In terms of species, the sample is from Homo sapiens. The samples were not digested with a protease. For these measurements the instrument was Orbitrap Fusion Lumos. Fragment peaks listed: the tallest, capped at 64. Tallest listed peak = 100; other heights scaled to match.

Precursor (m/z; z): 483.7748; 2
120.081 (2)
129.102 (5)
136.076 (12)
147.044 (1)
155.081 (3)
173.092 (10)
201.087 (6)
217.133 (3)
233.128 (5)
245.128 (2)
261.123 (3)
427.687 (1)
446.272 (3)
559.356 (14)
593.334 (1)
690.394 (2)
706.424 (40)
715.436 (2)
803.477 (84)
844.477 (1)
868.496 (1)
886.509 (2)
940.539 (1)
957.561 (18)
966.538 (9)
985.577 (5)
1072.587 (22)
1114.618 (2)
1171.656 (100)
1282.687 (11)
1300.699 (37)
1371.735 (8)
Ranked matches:
- YPFIRTGL, probability 99%
Modifications: none | Chemical formula: C47H71N11O11 | Calculated mass: 965.5335 Da | Precursor mass error: +1.6 ppm | Bonds covered: 4 of 7 | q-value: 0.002 | Protein: Disco-interacting protein 2 homolog C (DIP2C, Q9Y2E4)
Assigned peaks: 120.081: imm(F), 136.076: imm(Y), 233.128: a2, 261.123: b2, 446.272: y4, 559.356: y5, 706.424: y6, 803.477: y7, 966.538: parent